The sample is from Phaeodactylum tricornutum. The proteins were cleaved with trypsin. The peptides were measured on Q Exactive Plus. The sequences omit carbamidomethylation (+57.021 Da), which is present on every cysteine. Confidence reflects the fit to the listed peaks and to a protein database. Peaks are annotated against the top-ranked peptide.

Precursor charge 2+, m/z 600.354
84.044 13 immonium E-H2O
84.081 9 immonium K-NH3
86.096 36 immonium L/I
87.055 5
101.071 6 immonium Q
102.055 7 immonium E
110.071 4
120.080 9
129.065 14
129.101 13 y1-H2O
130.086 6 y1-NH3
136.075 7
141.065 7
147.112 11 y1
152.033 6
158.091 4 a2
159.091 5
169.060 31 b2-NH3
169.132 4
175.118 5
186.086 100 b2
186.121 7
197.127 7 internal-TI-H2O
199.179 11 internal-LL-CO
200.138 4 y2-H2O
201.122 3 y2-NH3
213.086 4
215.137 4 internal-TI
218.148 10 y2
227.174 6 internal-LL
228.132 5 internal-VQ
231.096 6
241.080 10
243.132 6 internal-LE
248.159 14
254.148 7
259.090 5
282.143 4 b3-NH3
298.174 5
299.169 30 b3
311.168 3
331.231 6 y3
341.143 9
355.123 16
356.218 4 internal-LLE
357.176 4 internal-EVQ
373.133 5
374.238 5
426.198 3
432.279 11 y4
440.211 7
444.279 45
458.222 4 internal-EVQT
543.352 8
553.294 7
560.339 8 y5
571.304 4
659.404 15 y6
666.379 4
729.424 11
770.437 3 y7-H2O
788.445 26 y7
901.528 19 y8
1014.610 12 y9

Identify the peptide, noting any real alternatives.
GQLLEVQTIAK
ID confidence: almost certain

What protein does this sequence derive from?
Phosphomannomutase (PMM1, B7G492), residues 82 to 92.

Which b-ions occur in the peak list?
b2 and b3.

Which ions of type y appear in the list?
y1, y2, y3, y4, y5, y6, y7, y8 and y9.